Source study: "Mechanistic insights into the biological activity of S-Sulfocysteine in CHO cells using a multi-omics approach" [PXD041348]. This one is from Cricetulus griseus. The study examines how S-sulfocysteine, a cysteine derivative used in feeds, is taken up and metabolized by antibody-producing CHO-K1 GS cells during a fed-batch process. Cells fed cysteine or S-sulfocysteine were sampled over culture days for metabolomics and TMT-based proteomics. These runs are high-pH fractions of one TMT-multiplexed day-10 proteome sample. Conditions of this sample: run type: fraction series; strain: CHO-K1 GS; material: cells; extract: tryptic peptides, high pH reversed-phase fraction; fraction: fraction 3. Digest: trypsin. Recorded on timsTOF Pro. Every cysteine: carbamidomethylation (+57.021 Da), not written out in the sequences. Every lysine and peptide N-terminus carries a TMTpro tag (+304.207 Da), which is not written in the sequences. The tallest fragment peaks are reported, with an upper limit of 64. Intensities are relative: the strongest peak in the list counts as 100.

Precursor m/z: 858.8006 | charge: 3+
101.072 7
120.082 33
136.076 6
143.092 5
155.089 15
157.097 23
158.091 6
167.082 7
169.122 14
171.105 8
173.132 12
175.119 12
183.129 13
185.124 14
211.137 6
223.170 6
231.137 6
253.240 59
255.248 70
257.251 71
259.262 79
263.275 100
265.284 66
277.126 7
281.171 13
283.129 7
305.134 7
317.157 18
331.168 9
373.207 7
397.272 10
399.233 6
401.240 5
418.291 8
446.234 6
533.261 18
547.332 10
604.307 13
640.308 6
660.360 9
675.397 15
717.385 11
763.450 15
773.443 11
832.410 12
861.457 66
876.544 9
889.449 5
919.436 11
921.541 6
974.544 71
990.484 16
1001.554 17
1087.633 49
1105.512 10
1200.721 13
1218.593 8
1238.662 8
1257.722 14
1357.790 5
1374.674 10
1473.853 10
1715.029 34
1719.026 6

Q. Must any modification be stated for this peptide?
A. The answer is no.

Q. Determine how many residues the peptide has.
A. It contains 22 residues.

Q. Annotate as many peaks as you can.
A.
ion	m/z
y1 +R	175.119
y4 +PSS	446.234
y5 +S	533.261
y6 +A	604.307
y7 +L	717.385
y8 +D	832.410
y9 +S	919.436
y10 +A	990.484
y11 +D	1105.512
y12 +L	1218.593
y14 +GV	1374.674
b1 +L	418.291
b2 +E	547.332
b3 +Q	675.397
b5 +AD	861.457
b6 +I	974.544
b7 +I	1087.633
b8 +L	1200.721
b9 +G	1257.722
y1-NH3	158.091
y3-H2O	331.168
Imm-Q	101.072

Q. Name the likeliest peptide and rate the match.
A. LEQADIILGVLDASDLASPSSR, 99%